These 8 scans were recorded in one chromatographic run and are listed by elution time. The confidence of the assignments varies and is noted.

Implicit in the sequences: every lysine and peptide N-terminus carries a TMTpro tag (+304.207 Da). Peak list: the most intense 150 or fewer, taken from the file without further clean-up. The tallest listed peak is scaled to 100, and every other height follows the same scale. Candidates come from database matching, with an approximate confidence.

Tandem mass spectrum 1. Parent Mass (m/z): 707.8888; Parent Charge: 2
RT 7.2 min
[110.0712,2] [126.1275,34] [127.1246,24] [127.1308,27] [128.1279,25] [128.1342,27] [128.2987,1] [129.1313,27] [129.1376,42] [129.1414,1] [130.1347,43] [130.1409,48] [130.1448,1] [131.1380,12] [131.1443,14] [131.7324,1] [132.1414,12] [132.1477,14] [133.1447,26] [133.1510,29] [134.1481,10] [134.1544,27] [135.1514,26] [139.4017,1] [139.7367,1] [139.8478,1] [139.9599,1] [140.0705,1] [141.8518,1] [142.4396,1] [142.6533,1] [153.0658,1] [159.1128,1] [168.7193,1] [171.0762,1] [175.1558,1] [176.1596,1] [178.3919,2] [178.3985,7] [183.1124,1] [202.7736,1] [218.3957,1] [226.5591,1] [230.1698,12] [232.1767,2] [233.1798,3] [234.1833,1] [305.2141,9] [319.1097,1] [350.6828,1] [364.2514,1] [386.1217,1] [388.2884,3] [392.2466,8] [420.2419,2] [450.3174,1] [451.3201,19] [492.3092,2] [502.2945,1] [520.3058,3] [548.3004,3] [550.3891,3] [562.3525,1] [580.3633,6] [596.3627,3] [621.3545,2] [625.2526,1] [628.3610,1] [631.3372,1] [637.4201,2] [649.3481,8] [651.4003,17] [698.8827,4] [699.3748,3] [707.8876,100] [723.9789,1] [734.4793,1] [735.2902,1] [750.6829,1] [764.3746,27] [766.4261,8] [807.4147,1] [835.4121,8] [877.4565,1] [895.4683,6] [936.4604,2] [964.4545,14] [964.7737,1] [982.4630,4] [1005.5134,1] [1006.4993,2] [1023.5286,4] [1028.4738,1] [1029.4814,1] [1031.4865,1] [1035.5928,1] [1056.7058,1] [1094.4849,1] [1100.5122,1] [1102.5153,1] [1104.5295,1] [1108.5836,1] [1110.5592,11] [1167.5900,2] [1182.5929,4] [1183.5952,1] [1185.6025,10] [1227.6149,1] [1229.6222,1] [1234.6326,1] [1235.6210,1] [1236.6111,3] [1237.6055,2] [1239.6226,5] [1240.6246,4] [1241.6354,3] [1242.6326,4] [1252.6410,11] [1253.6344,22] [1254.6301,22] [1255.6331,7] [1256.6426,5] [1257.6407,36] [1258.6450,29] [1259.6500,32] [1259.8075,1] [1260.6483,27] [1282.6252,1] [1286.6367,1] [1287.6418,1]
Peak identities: 451.3201 y1 +K, 580.3633 y2 +E, 651.4003 y3 +A, 766.4261 y4 +D, 895.4683 y5 +E, 1023.5286 y6 +Q, 392.2466 b1 +S, 520.3058 b2 +Q, 649.3481 b3 +E, 764.3746 b4 +D, 835.4121 b5 +A, 964.4545 b6 +E, 562.3525 y2-H2O, 877.4565 y5-H2O, 1005.5134 y6-H2O, 1006.4993 y6-NH3, 502.2945 b2-H2O, 631.3372 b3-H2O, 364.2514 a1, 492.3092 a2, 621.3545 a3, 807.4147 a5, 936.4604 a6, 698.8827 p-H2O^2+, 699.3748 p-NH3^2+, 707.8876 p^2+, 305.2141 whole tag, 126.1275 reporter ion, 127.1246 reporter ion, 127.1308 reporter ion, 128.1279 reporter ion, 128.1342 reporter ion, 129.1313 reporter ion, 129.1376 reporter ion, 129.1414 reporter ion, 130.1347 reporter ion, 130.1409 reporter ion, 130.1448 reporter ion, 131.1380 reporter ion, 131.1443 reporter ion, 132.1414 reporter ion, 132.1477 reporter ion, 133.1447 reporter ion, 133.1510 reporter ion, 134.1481 reporter ion, 134.1544 reporter ion, 135.1514 reporter ion
Best match: SQEDAEK
Estimated probability: 99%
Taxon: Saccharomyces cerevisiae

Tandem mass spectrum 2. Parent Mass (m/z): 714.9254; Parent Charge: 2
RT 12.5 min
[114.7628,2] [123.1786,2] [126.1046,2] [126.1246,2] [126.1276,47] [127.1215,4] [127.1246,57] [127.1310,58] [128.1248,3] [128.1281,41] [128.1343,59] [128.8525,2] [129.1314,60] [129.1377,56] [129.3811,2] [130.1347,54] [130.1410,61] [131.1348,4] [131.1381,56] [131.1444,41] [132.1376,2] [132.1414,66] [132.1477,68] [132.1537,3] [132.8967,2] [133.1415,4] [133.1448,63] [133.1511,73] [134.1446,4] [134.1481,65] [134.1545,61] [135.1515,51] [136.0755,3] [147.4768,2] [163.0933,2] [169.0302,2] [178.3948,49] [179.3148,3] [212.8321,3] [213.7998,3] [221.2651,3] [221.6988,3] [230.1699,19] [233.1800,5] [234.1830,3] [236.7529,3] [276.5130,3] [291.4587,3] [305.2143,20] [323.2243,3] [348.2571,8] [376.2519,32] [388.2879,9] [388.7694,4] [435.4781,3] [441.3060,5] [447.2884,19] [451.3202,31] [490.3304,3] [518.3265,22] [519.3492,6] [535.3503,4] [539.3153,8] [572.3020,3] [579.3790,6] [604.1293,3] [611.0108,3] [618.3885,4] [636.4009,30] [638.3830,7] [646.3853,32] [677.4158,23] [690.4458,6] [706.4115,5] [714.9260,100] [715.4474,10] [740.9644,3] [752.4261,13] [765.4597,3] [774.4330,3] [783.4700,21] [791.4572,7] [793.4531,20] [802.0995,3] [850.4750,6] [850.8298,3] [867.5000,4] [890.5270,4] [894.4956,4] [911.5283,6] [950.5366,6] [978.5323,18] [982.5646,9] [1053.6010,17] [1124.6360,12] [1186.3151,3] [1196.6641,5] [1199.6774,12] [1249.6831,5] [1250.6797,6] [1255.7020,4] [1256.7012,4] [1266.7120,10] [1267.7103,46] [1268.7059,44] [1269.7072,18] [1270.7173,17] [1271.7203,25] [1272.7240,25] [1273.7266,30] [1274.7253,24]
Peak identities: 451.3202 y1 +K, 579.3790 y2 +Q, 636.4009 y3 +G, 783.4700 y4 +F, 911.5283 y5 +Q, 982.5646 y6 +A, 1053.6010 y7 +A, 376.2519 b1 +A, 447.2884 b2 +A, 518.3265 b3 +A, 646.3853 b4 +Q, 793.4531 b5 +F, 850.4750 b6 +G, 978.5323 b7 +Q, 618.3885 y3-H2O, 765.4597 y4-H2O, 894.4956 y5-NH3, 348.2571 a1, 490.3304 a3, 950.5366 a7, 706.4115 p-NH3^2+, 714.9260 p^2+, 305.2143 whole tag, 126.1246 reporter ion, 126.1276 reporter ion, 127.1215 reporter ion, 127.1246 reporter ion, 127.1310 reporter ion, 128.1248 reporter ion, 128.1281 reporter ion, 128.1343 reporter ion, 129.1314 reporter ion, 129.1377 reporter ion, 130.1347 reporter ion, 130.1410 reporter ion, 131.1348 reporter ion, 131.1381 reporter ion, 131.1444 reporter ion, 132.1376 reporter ion, 132.1414 reporter ion, 132.1477 reporter ion, 132.1537 reporter ion, 133.1415 reporter ion, 133.1448 reporter ion, 133.1511 reporter ion, 134.1446 reporter ion, 134.1481 reporter ion, 134.1545 reporter ion, 135.1515 reporter ion
Best match: AAAQFGQK
Estimated probability: 99%
Taxon: Saccharomyces cerevisiae

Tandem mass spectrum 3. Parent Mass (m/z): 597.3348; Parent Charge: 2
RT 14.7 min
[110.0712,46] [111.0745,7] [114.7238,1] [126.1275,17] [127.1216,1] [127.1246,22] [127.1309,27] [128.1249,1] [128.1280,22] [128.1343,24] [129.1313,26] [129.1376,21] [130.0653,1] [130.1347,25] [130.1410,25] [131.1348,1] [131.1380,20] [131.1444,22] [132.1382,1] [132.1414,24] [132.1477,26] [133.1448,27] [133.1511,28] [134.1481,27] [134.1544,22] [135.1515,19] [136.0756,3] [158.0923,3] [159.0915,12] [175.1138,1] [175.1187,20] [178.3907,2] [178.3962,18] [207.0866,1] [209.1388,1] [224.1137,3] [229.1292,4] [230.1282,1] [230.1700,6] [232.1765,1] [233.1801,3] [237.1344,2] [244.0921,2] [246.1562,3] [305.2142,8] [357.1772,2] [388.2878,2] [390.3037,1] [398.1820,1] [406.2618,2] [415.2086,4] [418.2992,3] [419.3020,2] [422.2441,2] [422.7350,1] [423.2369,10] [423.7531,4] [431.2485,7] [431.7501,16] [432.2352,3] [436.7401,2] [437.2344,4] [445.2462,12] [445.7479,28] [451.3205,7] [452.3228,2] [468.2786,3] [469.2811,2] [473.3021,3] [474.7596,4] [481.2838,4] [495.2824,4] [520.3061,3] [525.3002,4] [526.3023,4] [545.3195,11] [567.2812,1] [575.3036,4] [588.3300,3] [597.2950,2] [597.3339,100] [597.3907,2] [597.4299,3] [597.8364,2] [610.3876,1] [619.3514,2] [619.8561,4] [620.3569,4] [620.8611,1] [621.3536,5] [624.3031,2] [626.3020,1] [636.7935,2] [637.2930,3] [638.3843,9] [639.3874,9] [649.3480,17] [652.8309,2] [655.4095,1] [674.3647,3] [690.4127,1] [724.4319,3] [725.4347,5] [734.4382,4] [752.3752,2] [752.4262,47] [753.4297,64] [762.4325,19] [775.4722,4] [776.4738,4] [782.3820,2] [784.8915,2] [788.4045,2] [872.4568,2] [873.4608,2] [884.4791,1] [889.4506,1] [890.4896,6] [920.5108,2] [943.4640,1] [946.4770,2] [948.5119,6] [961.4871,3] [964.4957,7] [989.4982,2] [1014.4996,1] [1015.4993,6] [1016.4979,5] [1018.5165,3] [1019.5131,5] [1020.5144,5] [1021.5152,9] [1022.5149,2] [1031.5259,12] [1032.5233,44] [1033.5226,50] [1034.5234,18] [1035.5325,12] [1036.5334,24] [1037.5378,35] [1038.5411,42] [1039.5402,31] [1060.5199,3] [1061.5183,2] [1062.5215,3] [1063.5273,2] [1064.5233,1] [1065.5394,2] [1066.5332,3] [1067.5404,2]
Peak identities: 175.1187 y1 +R, 246.1562 y2 +A, 432.2352 y3 +W, 545.3195 y4 +L, 674.3647 y5 +E, 788.4045 y6 +N, 406.2618 b1 +T, 520.3061 b2 +N, 649.3480 b3 +E, 762.4325 b4 +L, 948.5119 b5 +W, 158.0923 y1-NH3, 229.1292 y2-NH3, 415.2086 y3-NH3, 621.3536 a3, 734.4382 a4, 920.5108 a5, 588.3300 p-H2O^2+, 597.3339 p^2+, 159.0915 immonium W, 305.2142 whole tag, 126.1275 reporter ion, 127.1216 reporter ion, 127.1246 reporter ion, 127.1309 reporter ion, 128.1249 reporter ion, 128.1280 reporter ion, 128.1343 reporter ion, 129.1313 reporter ion, 129.1376 reporter ion, 130.1347 reporter ion, 130.1410 reporter ion, 131.1348 reporter ion, 131.1380 reporter ion, 131.1444 reporter ion, 132.1382 reporter ion, 132.1414 reporter ion, 132.1477 reporter ion, 133.1448 reporter ion, 133.1511 reporter ion, 134.1481 reporter ion, 134.1544 reporter ion, 135.1515 reporter ion, 597.8364 p^2+ isotope
Best match: TNELWAR
Estimated probability: 99%
Taxon: Saccharomyces cerevisiae

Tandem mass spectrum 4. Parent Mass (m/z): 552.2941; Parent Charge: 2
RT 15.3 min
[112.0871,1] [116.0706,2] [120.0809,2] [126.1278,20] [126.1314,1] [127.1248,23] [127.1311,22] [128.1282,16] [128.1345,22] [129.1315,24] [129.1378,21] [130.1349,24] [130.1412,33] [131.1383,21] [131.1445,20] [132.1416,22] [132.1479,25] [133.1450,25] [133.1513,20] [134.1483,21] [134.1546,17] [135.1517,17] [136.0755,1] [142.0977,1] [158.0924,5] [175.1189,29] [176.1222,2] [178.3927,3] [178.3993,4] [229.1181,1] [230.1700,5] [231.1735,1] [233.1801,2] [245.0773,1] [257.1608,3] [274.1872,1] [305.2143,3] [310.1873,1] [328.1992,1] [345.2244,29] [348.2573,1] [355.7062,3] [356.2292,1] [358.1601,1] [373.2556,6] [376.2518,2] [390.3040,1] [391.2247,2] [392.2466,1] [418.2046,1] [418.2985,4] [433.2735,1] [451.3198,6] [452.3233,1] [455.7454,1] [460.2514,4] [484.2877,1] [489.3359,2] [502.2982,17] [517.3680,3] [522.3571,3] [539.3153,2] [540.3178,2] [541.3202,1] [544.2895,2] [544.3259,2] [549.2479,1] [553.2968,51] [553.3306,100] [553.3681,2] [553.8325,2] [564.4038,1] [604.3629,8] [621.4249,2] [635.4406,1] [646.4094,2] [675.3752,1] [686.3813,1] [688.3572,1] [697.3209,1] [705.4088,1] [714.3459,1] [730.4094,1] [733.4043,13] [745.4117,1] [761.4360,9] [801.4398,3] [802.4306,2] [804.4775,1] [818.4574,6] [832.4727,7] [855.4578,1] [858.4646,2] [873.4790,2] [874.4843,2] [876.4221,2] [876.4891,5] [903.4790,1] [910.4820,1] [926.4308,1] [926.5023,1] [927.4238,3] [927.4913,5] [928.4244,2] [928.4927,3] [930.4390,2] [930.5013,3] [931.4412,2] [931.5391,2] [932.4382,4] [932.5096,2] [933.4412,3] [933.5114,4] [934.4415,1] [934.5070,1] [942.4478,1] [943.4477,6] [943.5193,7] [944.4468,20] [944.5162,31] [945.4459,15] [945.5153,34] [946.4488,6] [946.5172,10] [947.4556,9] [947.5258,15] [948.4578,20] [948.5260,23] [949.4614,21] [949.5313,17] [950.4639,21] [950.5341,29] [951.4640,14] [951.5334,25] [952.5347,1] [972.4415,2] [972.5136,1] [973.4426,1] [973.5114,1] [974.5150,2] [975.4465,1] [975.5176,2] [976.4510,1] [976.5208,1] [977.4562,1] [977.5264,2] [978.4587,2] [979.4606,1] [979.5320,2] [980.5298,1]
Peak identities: 175.1189 y1 +R, 418.2046 y4 +GGE, 392.2466 b1 +S, 539.3153 b2 +F, 686.3813 b3 +F, 158.0924 y1-NH3, 112.0871 immonium R-NH3, 120.0809 immonium F, 305.2143 whole tag, 126.1278 reporter ion, 126.1314 reporter ion, 127.1248 reporter ion, 127.1311 reporter ion, 128.1282 reporter ion, 128.1345 reporter ion, 129.1315 reporter ion, 129.1378 reporter ion, 130.1349 reporter ion, 130.1412 reporter ion, 131.1383 reporter ion, 131.1445 reporter ion, 132.1416 reporter ion, 132.1479 reporter ion, 133.1450 reporter ion, 133.1513 reporter ion, 134.1483 reporter ion, 134.1546 reporter ion, 135.1517 reporter ion, 176.1222 y1 isotope
Best match: SFFGGER
Estimated probability: 80%
Competing matches: none of these (20%)

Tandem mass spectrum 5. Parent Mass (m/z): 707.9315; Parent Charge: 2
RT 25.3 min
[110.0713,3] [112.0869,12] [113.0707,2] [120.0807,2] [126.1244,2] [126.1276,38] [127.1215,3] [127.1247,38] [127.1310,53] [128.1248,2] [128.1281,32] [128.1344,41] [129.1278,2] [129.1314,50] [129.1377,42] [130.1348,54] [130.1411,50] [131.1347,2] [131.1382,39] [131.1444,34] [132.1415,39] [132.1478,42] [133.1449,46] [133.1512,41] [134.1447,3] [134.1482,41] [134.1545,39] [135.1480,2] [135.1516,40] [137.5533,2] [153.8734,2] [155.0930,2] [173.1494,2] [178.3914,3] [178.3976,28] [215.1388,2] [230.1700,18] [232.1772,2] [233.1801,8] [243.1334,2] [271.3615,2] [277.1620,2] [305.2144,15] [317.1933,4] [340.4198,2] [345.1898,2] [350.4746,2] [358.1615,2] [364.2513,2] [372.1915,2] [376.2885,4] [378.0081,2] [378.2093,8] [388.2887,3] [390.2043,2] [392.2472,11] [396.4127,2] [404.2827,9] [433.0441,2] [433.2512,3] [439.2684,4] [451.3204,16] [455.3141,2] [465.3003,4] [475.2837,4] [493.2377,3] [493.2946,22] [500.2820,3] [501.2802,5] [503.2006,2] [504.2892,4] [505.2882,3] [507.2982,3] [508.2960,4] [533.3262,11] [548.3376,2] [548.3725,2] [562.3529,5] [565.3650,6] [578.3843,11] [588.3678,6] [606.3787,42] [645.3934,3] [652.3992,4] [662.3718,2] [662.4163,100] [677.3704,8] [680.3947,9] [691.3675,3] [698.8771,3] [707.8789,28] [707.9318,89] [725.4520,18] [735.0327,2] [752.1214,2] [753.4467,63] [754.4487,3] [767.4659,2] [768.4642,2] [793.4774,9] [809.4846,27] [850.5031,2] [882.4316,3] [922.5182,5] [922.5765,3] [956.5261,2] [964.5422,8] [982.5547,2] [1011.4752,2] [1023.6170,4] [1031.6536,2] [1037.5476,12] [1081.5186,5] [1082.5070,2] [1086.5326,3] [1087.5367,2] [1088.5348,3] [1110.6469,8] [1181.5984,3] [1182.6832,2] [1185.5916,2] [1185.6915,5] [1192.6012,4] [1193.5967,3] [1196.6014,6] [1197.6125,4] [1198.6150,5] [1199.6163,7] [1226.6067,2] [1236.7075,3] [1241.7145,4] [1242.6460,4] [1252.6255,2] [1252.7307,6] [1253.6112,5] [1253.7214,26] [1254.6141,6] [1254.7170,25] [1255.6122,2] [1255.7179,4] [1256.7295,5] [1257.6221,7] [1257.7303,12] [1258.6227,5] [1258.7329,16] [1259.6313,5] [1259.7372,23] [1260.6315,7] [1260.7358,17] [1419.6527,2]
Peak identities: 451.3204 y1 +K, 565.3650 y2 +N, 662.4163 y3 +P, 809.4846 y4 +F, 922.5765 y5 +L, 1023.6170 y6 +T, 392.2472 b1 +S, 493.2946 b2 +T, 606.3787 b3 +L, 753.4467 b4 +F, 850.5031 b5 +P, 964.5422 b6 +N, 548.3376 y2-NH3, 645.3934 y3-NH3, 475.2837 b2-H2O, 588.3678 b3-H2O, 364.2513 a1, 465.3003 a2, 578.3843 a3, 725.4520 a4, 707.9318 p^2+, 215.1388 internal TL, 120.0807 immonium F, 305.2144 whole tag, 126.1244 reporter ion, 126.1276 reporter ion, 127.1215 reporter ion, 127.1247 reporter ion, 127.1310 reporter ion, 128.1248 reporter ion, 128.1281 reporter ion, 128.1344 reporter ion, 129.1278 reporter ion, 129.1314 reporter ion, 129.1377 reporter ion, 130.1348 reporter ion, 130.1411 reporter ion, 131.1347 reporter ion, 131.1382 reporter ion, 131.1444 reporter ion, 132.1415 reporter ion, 132.1478 reporter ion, 133.1449 reporter ion, 133.1512 reporter ion, 134.1447 reporter ion, 134.1482 reporter ion, 134.1545 reporter ion, 135.1480 reporter ion, 135.1516 reporter ion, 754.4487 b4 isotope
Best match: STLFPNK
Estimated probability: 99%

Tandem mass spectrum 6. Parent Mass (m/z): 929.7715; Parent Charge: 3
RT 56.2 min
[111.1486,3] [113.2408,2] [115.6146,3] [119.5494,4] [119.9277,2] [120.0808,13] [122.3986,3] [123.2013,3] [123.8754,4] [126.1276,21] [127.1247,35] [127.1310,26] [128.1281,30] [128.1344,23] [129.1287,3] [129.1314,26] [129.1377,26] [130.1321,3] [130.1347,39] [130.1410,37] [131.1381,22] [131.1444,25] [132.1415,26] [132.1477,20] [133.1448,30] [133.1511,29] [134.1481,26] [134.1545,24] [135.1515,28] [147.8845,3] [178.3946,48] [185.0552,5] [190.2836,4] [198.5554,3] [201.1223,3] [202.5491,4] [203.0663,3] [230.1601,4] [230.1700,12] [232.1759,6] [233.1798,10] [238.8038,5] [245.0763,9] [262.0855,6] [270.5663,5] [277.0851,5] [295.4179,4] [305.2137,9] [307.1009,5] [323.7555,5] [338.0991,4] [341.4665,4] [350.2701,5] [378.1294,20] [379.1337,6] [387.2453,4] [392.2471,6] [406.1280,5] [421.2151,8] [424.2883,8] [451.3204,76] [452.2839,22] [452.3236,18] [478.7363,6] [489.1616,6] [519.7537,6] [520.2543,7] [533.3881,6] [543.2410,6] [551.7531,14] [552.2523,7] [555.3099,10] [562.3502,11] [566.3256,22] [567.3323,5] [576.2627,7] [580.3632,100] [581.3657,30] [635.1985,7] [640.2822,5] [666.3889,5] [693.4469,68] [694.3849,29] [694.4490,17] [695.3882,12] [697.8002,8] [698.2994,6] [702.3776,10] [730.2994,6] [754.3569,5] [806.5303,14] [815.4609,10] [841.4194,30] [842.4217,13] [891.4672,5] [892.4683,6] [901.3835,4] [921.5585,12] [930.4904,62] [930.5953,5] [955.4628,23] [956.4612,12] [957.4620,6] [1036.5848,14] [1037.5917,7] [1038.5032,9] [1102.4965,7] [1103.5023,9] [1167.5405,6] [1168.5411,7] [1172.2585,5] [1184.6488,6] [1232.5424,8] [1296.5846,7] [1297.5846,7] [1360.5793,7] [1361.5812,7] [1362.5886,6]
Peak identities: 451.3204 y1 +K, 580.3632 y2 +E, 693.4469 y3 +L, 806.5303 y4 +L, 921.5585 y5 +D, 1036.5848 y6 +D, 452.2839 b1 +F, 566.3256 b2 +N, 694.3849 b3 +Q, 841.4194 b4 +M(ox), 955.4628 b5 +N, 1102.4965 b6 +M(ox), 1360.5793 b8 +EE, 562.3502 y2-H2O, 891.4672 b5-CH4SO, 1038.5032 b6-CH4SO, 1167.5405 b7-CH4SO, 1296.5846 b8-CH4SO, 424.2883 a1, 666.3889 a3, 245.0763 internal ED, 262.0855 internal M(ox)N, 277.0851 internal M(ox)E, 378.1294 internal FDD, 406.1280 internal M(ox)EE, 120.0808 immonium F, 305.2137 whole tag, 126.1276 reporter ion, 127.1247 reporter ion, 127.1310 reporter ion, 128.1281 reporter ion, 128.1344 reporter ion, 129.1287 reporter ion, 129.1314 reporter ion, 129.1377 reporter ion, 130.1321 reporter ion, 130.1347 reporter ion, 130.1410 reporter ion, 131.1381 reporter ion, 131.1444 reporter ion, 132.1415 reporter ion, 132.1477 reporter ion, 133.1448 reporter ion, 133.1511 reporter ion, 134.1481 reporter ion, 134.1545 reporter ion, 135.1515 reporter ion, 379.1337 internal FDD isotope, 452.3236 y1 isotope, 567.3323 b2 isotope, 581.3657 y2 isotope, 694.4490 y3 isotope, 695.3882 b3 isotope, 842.4217 b4 isotope, 956.4612 b5 isotope, 957.4620 b5 2nd isotope, 1037.5917 y6 isotope, 1103.5023 b6 isotope, 1168.5411 b7-CH4SO isotope, 1297.5846 b8-CH4SO isotope, 1361.5812 b8 isotope, 1362.5886 b8 2nd isotope
Best match: FNQM(ox)NM(ox)EEDEFDDLLEK
Estimated probability: 99%
Taxon: Saccharomyces cerevisiae

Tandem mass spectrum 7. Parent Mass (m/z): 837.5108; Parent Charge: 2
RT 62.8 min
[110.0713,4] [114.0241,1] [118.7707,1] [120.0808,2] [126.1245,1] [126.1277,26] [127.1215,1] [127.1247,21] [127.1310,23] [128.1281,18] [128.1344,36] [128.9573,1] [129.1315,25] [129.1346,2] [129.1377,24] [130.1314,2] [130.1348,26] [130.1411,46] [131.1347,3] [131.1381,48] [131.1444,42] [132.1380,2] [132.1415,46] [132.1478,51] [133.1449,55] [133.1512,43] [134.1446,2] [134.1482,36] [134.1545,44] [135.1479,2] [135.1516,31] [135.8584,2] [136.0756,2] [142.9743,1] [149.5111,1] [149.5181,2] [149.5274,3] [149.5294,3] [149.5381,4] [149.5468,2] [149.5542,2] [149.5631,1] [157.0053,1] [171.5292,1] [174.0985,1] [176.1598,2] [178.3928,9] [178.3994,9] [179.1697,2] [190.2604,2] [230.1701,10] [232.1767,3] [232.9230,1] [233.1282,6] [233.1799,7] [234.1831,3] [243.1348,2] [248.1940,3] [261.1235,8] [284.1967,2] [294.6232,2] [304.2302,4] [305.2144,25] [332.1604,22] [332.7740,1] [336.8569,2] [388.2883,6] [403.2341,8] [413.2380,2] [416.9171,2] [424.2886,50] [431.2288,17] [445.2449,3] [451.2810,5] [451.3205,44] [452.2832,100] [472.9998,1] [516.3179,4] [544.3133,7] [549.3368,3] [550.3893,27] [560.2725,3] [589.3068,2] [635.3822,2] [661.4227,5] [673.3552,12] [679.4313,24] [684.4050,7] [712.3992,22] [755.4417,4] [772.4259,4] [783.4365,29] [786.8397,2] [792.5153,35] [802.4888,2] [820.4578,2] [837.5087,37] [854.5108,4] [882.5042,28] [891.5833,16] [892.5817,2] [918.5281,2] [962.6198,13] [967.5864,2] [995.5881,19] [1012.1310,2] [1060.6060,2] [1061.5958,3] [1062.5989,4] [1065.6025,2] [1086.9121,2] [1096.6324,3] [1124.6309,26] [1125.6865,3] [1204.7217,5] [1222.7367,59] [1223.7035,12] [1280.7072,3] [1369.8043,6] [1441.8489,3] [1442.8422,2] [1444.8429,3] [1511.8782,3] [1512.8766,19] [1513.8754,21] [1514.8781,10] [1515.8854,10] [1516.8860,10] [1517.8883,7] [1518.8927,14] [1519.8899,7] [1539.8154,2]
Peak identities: 451.3205 y1 +K, 550.3893 y2 +V, 679.4313 y3 +E, 792.5153 y4 +L, 891.5833 y5 +V, 962.6198 y6 +A, 1125.6865 y7 +Y, 1222.7367 y8 +P, 452.2832 b1 +F, 549.3368 b2 +P, 712.3992 b3 +Y, 783.4365 b4 +A, 882.5042 b5 +V, 995.5881 b6 +L, 1124.6309 b7 +E, 1223.7035 b8 +V, 661.4227 y3-H2O, 1204.7217 y8-H2O, 424.2886 a1, 684.4050 a3, 755.4417 a4, 854.5108 a5, 1096.6324 a7, 837.5087 p^2+, 233.1282 internal PY-CO, 243.1348 internal LE, 261.1235 internal PY, 284.1967 internal AVL, 332.1604 internal PYA, 413.2380 internal AVLE, 431.2288 internal PYAV, 544.3133 internal PYAVL, 673.3552 internal PYAVLE, 120.0808 immonium F, 136.0756 immonium Y, 305.2144 whole tag, 126.1245 reporter ion, 126.1277 reporter ion, 127.1215 reporter ion, 127.1247 reporter ion, 127.1310 reporter ion, 128.1281 reporter ion, 128.1344 reporter ion, 129.1315 reporter ion, 129.1346 reporter ion, 129.1377 reporter ion, 130.1314 reporter ion, 130.1348 reporter ion, 130.1411 reporter ion, 131.1347 reporter ion, 131.1381 reporter ion, 131.1444 reporter ion, 132.1380 reporter ion, 132.1415 reporter ion, 132.1478 reporter ion, 133.1449 reporter ion, 133.1512 reporter ion, 134.1446 reporter ion, 134.1482 reporter ion, 134.1545 reporter ion, 135.1479 reporter ion, 135.1516 reporter ion, 892.5817 y5 isotope
Best match: FPYAVLEVK
Estimated probability: 99%
Taxon: Saccharomyces cerevisiae

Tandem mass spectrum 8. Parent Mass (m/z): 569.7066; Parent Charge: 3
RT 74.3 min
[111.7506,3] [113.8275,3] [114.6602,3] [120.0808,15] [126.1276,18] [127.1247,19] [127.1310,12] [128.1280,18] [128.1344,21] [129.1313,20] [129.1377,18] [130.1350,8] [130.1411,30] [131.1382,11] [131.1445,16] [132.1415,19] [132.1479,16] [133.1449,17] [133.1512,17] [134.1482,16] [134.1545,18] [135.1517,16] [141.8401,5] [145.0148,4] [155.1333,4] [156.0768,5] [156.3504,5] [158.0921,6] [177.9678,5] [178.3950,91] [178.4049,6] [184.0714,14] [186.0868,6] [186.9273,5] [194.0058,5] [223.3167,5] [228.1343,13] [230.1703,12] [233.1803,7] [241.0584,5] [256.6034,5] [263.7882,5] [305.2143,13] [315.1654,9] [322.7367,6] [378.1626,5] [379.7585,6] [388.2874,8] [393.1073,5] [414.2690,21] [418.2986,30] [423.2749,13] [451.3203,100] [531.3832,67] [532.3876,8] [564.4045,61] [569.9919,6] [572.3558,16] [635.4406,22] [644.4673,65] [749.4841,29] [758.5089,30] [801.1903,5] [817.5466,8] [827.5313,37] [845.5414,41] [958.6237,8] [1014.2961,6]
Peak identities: 451.3203 y1 +K, 564.4045 y2 +L, 635.4406 y3 +A, 749.4841 y4 +N, 418.2986 b1 +L, 531.3832 b2 +L, 644.4673 b3 +L, 758.5089 b4 +N, 845.5414 b5 +S, 958.6237 b6 +L, 423.2749 y5-NH3^2+, 827.5313 b5-H2O, 817.5466 a5, 158.0921 internal NA-CO, 186.0868 internal NA, 228.1343 internal LN, 315.1654 internal LNS, 305.2143 whole tag, 126.1276 reporter ion, 127.1247 reporter ion, 127.1310 reporter ion, 128.1280 reporter ion, 128.1344 reporter ion, 129.1313 reporter ion, 129.1377 reporter ion, 130.1350 reporter ion, 130.1411 reporter ion, 131.1382 reporter ion, 131.1445 reporter ion, 132.1415 reporter ion, 132.1479 reporter ion, 133.1449 reporter ion, 133.1512 reporter ion, 134.1482 reporter ion, 134.1545 reporter ion, 135.1517 reporter ion, 532.3876 b2 isotope
Best match: LLLNSLNALK
Estimated probability: 99%
Taxon: Saccharomyces cerevisiae

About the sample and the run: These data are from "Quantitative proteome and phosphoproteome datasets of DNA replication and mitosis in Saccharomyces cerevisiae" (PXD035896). Organism of origin: Saccharomyces cerevisiae. The study profiles proteome and phosphoproteome changes during S-phase progression and mitotic arrest in budding yeast. Triplicate cultures were synchronized in G1 with alpha factor and released into fresh medium (harvested at 30 and 40 min, early and late S-phase) or into nocodazole (harvested at 90 min, mitotic arrest). Samples were multiplexed with TMT isobaric tags. Cells harvested by centrifugation, rinsed with 20% TCA, digested, TMT-labelled and multiplexed; proteome and phosphopeptide-enriched fractions analysed on Orbitrap Fusion Lumos and Orbitrap Eclipse. Experimental condition: strain: W303; material: cells; genotype: wild type; medium: YEPD (yeast extract, peptone, glucose); method: TMT isobaric labelling. The proteins underwent trypsin digestion. Fragmentation type: HCD.